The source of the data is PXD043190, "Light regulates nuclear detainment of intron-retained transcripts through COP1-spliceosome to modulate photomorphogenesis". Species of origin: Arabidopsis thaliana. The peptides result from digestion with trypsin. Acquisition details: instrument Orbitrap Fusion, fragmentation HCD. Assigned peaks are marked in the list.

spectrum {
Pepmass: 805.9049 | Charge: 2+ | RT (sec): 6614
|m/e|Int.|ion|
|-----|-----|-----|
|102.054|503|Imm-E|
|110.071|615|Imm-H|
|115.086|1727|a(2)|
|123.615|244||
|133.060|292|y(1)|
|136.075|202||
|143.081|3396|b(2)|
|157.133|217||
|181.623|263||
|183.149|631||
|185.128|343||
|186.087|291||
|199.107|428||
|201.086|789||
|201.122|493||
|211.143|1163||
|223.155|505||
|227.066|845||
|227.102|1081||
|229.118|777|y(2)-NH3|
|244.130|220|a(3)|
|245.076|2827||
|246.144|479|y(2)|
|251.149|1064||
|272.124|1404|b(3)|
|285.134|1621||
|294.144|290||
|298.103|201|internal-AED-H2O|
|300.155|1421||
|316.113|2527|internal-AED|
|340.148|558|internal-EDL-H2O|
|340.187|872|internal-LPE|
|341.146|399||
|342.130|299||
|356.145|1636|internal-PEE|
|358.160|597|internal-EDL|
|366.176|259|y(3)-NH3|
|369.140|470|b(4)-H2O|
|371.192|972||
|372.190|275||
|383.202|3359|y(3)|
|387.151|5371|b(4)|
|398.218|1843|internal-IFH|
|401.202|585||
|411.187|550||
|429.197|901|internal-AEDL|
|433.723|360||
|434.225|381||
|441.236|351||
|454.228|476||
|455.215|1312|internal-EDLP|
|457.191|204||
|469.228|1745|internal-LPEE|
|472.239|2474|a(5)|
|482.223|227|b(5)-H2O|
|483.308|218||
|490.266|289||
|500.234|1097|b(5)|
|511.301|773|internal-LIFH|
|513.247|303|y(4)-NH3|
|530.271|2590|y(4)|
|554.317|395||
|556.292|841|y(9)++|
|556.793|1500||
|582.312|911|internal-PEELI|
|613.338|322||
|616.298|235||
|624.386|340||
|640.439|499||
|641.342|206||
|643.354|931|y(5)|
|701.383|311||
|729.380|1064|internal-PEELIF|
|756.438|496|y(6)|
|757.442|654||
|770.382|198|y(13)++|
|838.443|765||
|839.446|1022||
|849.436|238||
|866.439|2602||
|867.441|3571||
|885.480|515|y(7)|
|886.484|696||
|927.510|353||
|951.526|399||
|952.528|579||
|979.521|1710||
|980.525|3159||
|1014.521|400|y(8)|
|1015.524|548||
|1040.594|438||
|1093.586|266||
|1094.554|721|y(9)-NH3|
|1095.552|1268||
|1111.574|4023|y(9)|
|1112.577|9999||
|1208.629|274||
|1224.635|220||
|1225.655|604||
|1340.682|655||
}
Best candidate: AAEDLPEELIFHIN
Estimated confidence: firm, 99%
Mods: none
Chemical formula: C73H111N17O24
Precursor mass error: -2.2 ppm
Intensity explained: 47%
Bond coverage: 13 of 13
Measured neutral mass: 1609.795 Da
Termini: one end was not made by the enzyme